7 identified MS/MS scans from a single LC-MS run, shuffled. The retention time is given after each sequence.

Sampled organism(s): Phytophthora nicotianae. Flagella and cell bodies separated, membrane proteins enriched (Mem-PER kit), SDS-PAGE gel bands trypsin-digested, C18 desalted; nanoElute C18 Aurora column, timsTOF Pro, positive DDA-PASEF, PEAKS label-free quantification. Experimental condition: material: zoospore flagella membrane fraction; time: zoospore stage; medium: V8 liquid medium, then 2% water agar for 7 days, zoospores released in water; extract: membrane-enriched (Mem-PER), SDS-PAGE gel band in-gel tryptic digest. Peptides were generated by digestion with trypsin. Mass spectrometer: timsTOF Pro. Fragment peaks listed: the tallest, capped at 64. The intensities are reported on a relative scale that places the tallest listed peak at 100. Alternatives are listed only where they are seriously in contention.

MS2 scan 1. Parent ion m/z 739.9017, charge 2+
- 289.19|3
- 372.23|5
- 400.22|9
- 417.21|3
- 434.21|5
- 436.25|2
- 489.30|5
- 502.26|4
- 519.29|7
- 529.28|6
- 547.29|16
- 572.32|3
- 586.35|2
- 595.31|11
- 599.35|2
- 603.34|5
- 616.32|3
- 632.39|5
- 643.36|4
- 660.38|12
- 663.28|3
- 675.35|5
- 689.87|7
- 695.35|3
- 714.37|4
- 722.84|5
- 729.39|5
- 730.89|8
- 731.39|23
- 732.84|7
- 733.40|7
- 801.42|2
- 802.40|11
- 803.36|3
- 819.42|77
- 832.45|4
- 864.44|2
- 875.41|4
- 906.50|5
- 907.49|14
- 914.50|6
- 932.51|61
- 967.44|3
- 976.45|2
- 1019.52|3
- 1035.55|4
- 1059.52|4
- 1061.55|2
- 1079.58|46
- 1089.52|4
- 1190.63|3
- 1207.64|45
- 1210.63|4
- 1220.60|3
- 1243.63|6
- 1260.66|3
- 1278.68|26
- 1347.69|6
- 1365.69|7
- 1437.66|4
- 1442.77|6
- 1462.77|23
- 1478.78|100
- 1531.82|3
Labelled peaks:
  489.30 y4
  603.34 y5
  819.42 y7
  932.51 y8
  1079.58 y9
  1207.64 y10
  1278.68 y11
  1365.69 y12
  400.22 b4
  547.29 b5
  660.38 b6
  714.37 y6-18
  801.42 y7-18
  802.40 y7-17
  914.50 y8-18
  1061.55 y9-18
  1190.63 y10-17
  595.31 y10-18^2
  1260.66 y11-18
  1347.69 y12-18
  529.28 b5-18
  729.39 b7-18
  519.29 a5
  730.89 precursor-18^2
  731.39 precursor-17^2
  1478.78 precursor
Peptide call: LSAQFLSENTQLK
Match confidence: near certain
Eluted at 27.6 min

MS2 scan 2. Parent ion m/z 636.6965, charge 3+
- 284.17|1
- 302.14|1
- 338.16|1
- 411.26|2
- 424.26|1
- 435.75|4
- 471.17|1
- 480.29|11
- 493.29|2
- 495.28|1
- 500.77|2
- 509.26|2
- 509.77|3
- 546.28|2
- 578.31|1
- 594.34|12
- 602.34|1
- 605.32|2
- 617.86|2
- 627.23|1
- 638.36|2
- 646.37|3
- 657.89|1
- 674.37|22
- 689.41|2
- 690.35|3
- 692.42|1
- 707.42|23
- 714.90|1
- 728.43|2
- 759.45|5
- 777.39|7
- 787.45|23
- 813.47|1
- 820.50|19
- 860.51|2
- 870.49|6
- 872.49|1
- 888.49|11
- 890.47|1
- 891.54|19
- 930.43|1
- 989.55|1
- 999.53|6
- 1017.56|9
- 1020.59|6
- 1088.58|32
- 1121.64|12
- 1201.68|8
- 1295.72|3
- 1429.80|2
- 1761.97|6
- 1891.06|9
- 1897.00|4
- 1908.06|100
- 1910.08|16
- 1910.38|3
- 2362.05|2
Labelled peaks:
  480.29 y4
  594.34 y5
  707.42 y6
  820.50 y7
  891.54 y8
  1020.59 y9
  1121.64 y10
  617.86 y11^2
  674.37 b6
  787.45 b7
  888.49 b8
  1088.58 b10
  1201.68 b11
  714.90 b13^2
  1761.97 b16
  493.29 b5-18
  870.49 b8-18
  435.75 b8-18^2
  999.53 b9-18
  872.49 b16-18^2
  646.37 a6
  759.45 a7
  1908.06 precursor
  302.14 internal TEA
  424.26 internal LNPV
Peptide call: RPGVTYITEALLNPVHK
Match confidence: near certain
Eluted at 30.0 min

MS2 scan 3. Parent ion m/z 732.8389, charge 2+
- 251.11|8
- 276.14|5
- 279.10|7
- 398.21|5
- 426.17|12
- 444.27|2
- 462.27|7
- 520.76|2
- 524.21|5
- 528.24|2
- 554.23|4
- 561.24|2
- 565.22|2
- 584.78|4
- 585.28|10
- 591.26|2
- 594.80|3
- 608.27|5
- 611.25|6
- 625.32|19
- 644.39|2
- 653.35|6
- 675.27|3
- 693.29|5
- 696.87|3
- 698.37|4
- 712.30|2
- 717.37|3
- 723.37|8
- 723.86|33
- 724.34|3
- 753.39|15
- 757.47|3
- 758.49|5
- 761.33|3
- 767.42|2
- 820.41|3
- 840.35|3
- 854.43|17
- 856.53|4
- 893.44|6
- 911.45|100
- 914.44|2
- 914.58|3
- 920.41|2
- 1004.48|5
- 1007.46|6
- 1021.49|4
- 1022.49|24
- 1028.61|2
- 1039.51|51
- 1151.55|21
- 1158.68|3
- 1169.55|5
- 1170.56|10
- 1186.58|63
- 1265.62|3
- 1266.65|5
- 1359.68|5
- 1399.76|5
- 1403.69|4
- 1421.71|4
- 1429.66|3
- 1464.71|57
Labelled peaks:
  625.32 y5
  753.39 y6
  854.43 y7
  911.45 y8
  1039.51 y9
  1186.58 y10
  279.10 b2
  426.17 b3
  554.23 b4
  611.25 b5
  712.30 b6
  840.35 b7
  893.44 y8-18
  1021.49 y9-18
  1022.49 y9-17
  1169.55 y10-17
  584.78 y10-18^2
  585.28 y10-17^2
  724.34 precursor-17^2
  276.14 internal FQ
Peptide call: DYFQGTQYDLSK
Match confidence: near certain
Eluted at 25.9 min

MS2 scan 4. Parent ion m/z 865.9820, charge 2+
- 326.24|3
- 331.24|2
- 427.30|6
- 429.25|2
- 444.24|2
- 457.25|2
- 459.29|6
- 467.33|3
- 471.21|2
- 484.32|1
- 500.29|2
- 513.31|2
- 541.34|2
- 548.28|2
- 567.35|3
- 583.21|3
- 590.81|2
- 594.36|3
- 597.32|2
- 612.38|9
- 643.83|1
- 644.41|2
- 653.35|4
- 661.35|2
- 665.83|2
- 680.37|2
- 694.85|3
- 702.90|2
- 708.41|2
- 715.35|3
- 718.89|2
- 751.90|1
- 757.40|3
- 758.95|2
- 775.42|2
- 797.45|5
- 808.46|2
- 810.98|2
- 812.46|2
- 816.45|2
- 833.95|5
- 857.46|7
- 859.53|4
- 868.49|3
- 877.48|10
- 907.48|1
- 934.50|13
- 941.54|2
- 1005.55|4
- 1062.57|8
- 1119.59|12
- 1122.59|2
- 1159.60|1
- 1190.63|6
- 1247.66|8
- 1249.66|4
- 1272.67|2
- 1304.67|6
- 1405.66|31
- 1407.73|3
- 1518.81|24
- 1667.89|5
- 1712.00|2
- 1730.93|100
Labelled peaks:
  331.24 y3
  459.29 y4
  877.48 y8
  934.50 y9
  1005.55 y10
  1062.57 y11
  1119.59 y12
  1190.63 y13
  1247.66 y14
  1304.67 y15
  1518.81 y17
  816.45 y18^2
  326.24 b3
  427.30 b4
  484.32 b5
  541.34 b6
  612.38 b7
  797.45 b10
  1159.60 b14
  1272.67 b15
  643.83 y15-18^2
  694.85 y16-17^2
  594.36 b7-18
  708.41 b9-18
  857.46 precursor-17^2
Peptide call: VLITGGAGGAGSM[+15.9949]AIQIAK
Match confidence: near certain
Eluted at 26.7 min

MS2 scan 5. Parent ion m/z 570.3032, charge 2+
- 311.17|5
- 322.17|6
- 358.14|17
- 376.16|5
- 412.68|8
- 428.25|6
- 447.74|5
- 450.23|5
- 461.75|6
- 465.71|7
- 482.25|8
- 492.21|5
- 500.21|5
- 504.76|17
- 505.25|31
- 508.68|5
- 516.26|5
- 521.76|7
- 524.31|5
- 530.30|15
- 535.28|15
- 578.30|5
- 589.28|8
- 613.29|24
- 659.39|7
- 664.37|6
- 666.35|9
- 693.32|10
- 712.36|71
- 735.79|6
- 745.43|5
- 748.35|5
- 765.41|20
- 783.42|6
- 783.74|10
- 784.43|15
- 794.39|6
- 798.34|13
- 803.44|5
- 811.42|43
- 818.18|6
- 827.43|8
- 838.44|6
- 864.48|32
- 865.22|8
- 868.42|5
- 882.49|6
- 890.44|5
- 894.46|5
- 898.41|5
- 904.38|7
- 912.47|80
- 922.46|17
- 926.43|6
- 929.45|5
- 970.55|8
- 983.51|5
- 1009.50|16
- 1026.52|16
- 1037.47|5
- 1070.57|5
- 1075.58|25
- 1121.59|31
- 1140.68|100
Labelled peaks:
  613.29 y5
  712.36 y6
  811.42 y7
  912.47 y8
  1026.52 y9
  428.25 b4
  794.39 y7-17
  894.46 y8-18
  447.74 y8-18^2
  1009.50 y9-17
  504.76 y9-18^2
  505.25 y9-17^2
  311.17 b3-18
Peptide call: INTVVYDTSK
Match confidence: near certain
Eluted at 14.3 min

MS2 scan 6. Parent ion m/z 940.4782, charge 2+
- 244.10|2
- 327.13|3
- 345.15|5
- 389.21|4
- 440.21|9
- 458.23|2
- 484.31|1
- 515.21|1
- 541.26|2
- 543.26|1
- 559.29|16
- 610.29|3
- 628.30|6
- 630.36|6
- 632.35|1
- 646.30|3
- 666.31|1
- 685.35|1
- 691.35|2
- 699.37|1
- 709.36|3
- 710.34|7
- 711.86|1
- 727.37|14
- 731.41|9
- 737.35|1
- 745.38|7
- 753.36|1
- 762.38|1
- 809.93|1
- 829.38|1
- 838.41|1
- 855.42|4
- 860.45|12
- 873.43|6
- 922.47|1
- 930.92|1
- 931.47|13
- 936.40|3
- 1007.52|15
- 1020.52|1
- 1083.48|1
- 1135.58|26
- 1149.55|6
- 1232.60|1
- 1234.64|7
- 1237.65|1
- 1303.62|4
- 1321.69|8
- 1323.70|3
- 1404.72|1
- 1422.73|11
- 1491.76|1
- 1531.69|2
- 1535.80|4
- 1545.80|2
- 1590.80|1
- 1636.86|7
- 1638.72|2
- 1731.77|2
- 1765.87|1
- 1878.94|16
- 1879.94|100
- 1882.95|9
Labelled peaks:
  389.21 y3
  630.36 y6
  731.41 y7
  860.45 y8
  1007.52 y9
  1135.58 y10
  1234.64 y11
  1321.69 y12
  1422.73 y13
  711.86 y13^2
  1535.80 y14
  1636.86 y15
  1765.87 y16
  244.10 b2
  458.23 b4
  646.30 b6
  745.38 b7
  873.43 b8
  1149.55 b10
  1590.80 b15
  559.29 y10-18^2
  1404.72 y13-18
  809.93 y15-18^2
  327.13 b3-18
  440.21 b4-18
  541.26 b5-18
  628.30 b6-18
  727.37 b7-18
  855.42 b8-18
  1232.60 b11-18
  1303.62 b12-18
  931.47 precursor-18^2
  1879.94 precursor
Peptide call: NETITSVQFETAGLVDR
Match confidence: near certain
Eluted at 31.5 min

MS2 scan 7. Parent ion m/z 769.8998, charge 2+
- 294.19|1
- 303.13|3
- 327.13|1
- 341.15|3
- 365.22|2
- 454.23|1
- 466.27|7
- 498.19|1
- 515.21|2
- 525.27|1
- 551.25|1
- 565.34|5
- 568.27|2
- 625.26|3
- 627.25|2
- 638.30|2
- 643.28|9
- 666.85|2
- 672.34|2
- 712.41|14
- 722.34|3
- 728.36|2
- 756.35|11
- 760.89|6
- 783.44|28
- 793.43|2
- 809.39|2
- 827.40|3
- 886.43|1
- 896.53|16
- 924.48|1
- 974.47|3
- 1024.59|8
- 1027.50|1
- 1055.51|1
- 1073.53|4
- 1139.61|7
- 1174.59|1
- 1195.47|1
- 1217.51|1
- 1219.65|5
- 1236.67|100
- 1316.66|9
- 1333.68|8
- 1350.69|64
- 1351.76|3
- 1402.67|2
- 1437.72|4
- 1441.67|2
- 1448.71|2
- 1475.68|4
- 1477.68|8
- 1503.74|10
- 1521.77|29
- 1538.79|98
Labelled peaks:
  365.22 y3
  466.27 y4
  565.34 y5
  712.41 y6
  783.44 y7
  896.53 y8
  1024.59 y9
  1139.61 y10
  1236.67 y11
  1350.69 y12
  303.13 b3
  515.21 b5
  643.28 b6
  756.35 b7
  827.40 b8
  974.47 b9
  1073.53 b10
  1174.59 b11
  1219.65 y11-17
  1333.68 y12-17
  666.85 y12-18^2
  498.19 b5-17
  625.26 b6-18
  809.39 b8-18
  1055.51 b10-18
  728.36 a7
  760.89 precursor-18^2
  1538.79 precursor
  327.13 internal NPD
  341.15 internal PDQ
  454.23 internal PDQI
  525.27 internal PDQIA
  672.34 internal PDQIAF
Peptide call: TSNPDQIAFVTAFK
Match confidence: near certain
Eluted at 32.4 min